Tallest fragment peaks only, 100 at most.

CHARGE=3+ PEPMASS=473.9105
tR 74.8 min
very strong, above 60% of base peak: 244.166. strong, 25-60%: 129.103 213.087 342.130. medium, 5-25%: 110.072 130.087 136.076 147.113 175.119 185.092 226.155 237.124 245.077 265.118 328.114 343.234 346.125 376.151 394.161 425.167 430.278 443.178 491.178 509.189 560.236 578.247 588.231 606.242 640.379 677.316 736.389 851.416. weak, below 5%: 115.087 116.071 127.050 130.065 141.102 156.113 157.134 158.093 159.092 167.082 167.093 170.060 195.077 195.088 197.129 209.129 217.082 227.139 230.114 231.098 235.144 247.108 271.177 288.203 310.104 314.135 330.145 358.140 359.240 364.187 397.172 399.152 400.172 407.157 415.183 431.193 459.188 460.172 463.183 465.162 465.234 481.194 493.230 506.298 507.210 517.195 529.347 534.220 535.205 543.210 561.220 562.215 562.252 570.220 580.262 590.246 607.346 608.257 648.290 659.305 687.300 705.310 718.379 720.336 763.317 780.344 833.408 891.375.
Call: GN[Ammonia-loss]WGHLDQVAALR, probability 0.30
Peaks accounted for:
110.072  imm. H
127.050  a2
158.093  y1-NH3
159.092  imm. W
175.119  y1
271.177  y2-NH3
288.203  y2
359.240  y3
430.278  y4
507.210  a5
517.195  b5-H2O
529.347  y5
535.205  b5
640.379  y6-NH3
648.290  b6
763.317  b7
891.375  b8

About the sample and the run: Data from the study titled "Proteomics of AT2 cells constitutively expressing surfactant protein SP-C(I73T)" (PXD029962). Sample organism: Mus musculus. Experimental condition: strain: C57BL/6J; material: isolated lung alveolar type 2 cells; genotype: wild type (WT/CreERT). Protein cleavage by trypsin. Which instrument and fragmentation? Q Exactive HF and HCD.